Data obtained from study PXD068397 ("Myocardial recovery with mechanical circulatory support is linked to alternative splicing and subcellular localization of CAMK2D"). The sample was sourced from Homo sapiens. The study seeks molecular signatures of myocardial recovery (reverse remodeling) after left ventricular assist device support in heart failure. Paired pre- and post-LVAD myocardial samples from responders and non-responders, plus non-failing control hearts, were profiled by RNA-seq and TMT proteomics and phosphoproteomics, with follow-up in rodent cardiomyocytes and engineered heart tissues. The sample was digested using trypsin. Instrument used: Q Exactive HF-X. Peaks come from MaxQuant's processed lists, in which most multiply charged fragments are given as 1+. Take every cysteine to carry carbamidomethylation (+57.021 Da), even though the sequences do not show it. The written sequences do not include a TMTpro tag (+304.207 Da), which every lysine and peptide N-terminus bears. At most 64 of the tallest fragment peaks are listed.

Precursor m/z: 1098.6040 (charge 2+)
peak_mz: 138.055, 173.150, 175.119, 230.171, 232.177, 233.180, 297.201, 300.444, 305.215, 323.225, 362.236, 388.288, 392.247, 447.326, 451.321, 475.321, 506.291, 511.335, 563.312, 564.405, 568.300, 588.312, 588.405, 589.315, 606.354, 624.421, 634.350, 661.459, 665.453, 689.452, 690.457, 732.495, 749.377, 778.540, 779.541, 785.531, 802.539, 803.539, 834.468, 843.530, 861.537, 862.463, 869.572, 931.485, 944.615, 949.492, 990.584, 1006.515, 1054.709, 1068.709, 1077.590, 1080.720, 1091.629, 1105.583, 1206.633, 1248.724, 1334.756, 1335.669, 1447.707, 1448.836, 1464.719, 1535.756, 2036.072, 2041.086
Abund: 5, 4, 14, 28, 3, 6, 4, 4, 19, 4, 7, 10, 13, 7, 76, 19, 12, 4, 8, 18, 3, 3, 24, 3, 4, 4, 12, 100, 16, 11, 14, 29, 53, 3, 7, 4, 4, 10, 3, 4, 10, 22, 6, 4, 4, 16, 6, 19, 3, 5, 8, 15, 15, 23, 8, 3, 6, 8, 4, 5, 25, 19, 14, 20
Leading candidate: SNGADLSGVTEEAPLK [0.99]
Modified residues: only the fixed ones | Molecular formula: C82[13C]14H160N20[15N]4O33 | Calculated mass: 2195.1931 Da | Precursor error: +0.2 ppm | Intensity explained: 64% | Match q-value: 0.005 | Measured neutral mass: 2195.193 Da | Termini: one end was not made by the enzyme | Order taken from the database: none
Marked peaks: intact tag at 305.215; b1 at 392.247; y1 at 451.321; b2 at 506.291; b3 at 563.312; y2 at 564.405; a4 at 606.354; b4 at 634.350; y3 at 661.459; y4 at 732.495; b5 at 749.377; a6 at 834.468; y5-H2O at 843.530; y5 at 861.537; b6 at 862.463; b7-H2O at 931.485; b7 at 949.492; y6 at 990.584; b8 at 1006.515; a9 at 1077.590; y7 at 1091.629; b9 at 1105.583; b10 at 1206.633; y10 at 1334.756; b11 at 1335.669; b12 at 1464.719; b13 at 1535.756